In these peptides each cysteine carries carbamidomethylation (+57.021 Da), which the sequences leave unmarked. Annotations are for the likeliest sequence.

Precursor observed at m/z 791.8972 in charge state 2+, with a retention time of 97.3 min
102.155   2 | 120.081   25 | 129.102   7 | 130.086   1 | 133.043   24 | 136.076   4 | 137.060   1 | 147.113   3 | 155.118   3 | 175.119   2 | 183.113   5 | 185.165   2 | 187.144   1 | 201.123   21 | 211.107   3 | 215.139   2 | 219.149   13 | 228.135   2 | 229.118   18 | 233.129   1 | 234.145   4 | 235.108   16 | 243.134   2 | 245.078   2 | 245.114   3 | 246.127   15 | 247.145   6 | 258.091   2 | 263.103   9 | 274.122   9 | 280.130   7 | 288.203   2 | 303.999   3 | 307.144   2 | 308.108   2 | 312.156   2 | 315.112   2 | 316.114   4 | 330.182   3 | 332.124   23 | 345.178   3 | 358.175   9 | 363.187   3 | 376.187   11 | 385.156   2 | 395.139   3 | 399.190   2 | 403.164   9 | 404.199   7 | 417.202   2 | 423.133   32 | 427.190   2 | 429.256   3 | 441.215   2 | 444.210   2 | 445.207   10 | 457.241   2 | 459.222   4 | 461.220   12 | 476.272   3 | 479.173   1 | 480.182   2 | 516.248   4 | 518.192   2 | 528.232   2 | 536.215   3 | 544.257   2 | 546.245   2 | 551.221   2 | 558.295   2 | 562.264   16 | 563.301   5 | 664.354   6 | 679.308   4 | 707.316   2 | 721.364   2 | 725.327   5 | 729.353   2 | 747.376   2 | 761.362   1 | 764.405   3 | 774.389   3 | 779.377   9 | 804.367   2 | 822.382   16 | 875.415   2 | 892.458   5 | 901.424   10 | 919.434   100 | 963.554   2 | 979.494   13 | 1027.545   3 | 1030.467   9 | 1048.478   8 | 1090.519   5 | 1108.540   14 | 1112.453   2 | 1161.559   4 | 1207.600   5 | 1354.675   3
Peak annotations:
| m/z | ion |
|---|---|
| 147.113 | y1 +K |
| 234.145 | y2 +S |
| 363.187 | y3 +E |
| 476.272 | y4 +L |
| 563.301 | y5 +S |
| 664.354 | y6 +T |
| 779.377 | y7 +D |
| 892.458 | y8 +I |
| 979.494 | y9 +S |
| 1108.540 | y10 +E |
| 1207.600 | y11 +V |
| 1354.675 | y12 +F |
| 229.118 | b2 +EV |
| 376.187 | b3 +F |
| 919.434 | b8 |
| 129.102 | y1-H2O |
| 130.086 | y1-NH3 |
| 345.178 | y3-H2O |
| 761.362 | y7-H2O |
| 1090.519 | y10-H2O |
| 211.107 | b2-H2O |
| 358.175 | b3-H2O |
| 457.241 | b4-H2O |
| 901.424 | b8-H2O |
| 201.123 | a2 |
| 215.139 | internal-LE-CO |
| 219.149 | internal-VF-CO |
| 243.134 | internal-LE |
| 247.145 | internal-VF |
| 120.081 | immonium F |
What it could be: {"EVFVESIDTSLESK": "firm"}
Calculated mass: 1581.7774 Da
Explained intensity: 47%
Cleavages seen: 12 of 13
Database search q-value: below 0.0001

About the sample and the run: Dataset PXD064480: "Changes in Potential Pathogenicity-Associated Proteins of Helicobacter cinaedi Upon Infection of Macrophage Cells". Source species: Helicobacter cinaedi CCUG 18818 = ATCC BAA-847. Conditions of this sample: strain: ATCC BAA-847. Proteins were cut into peptides with trypsin. Mass spectrometer: Q Exactive HF.